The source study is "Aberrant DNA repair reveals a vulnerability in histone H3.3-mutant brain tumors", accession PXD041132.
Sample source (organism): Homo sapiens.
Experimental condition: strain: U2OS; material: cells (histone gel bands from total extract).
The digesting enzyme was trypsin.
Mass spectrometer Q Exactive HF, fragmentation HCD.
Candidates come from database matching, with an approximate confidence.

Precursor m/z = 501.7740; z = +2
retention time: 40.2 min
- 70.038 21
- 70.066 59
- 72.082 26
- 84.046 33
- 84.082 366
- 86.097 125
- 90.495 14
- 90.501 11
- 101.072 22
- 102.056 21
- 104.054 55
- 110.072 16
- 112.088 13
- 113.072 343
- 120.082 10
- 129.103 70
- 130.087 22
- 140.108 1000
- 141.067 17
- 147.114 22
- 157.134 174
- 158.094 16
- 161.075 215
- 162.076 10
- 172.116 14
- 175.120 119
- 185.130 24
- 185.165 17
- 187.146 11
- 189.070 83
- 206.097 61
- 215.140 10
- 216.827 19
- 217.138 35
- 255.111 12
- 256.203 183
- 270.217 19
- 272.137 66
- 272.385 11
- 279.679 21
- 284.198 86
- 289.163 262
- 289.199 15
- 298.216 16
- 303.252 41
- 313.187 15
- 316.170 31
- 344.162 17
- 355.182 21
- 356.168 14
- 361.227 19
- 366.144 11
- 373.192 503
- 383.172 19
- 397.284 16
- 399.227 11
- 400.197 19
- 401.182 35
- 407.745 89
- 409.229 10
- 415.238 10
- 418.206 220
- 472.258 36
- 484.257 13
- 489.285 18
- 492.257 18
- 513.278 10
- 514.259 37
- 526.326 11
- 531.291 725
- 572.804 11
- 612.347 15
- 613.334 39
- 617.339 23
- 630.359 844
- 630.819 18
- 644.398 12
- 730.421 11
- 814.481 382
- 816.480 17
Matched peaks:
175.120	y(1)
289.163	y(2)
418.206	y(3)
531.291	y(4)
630.359	y(5)
814.481	y(6)
407.745	y(6)²⁺
189.070	b(2)
373.192	b(3)
472.258	b(4)
158.094	y(1)-NH3
272.137	y(2)-NH3
400.197	y(3)-H2O
401.182	y(3)-NH3
513.278	y(4)-H2O
514.259	y(4)-NH3
612.347	y(5)-H2O
613.334	y(5)-NH3
399.227	y(6)-NH3²⁺
355.182	b(3)-H2O
356.168	b(3)-NH3
161.075	a(2)
256.203	int(K(prop)V-CO)
284.198	int(K(prop)V)
316.170	int(MK(prop))
397.284	int(K(prop)VI)
415.238	int(MK(prop)V)
526.326	int(K(prop)VIE)
72.082	Imm-V
84.046	Imm-E-H2O
86.097	Imm-L/I
102.056	Imm-E
104.054	Imm-M
112.088	Imm-R-NH3
162.076	a(2) 13C
Top candidate: GMK(prop)VIENR (prob. 90%)
Modified residues: propionylation on K3; Elemental formula: C42H75N13O13S; Calculated monoisotopic mass: 1001.5328 Da; Matched intensity: 62%; Bond coverage: 6 of 7; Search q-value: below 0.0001; Order not shown by the fragments: G1-M2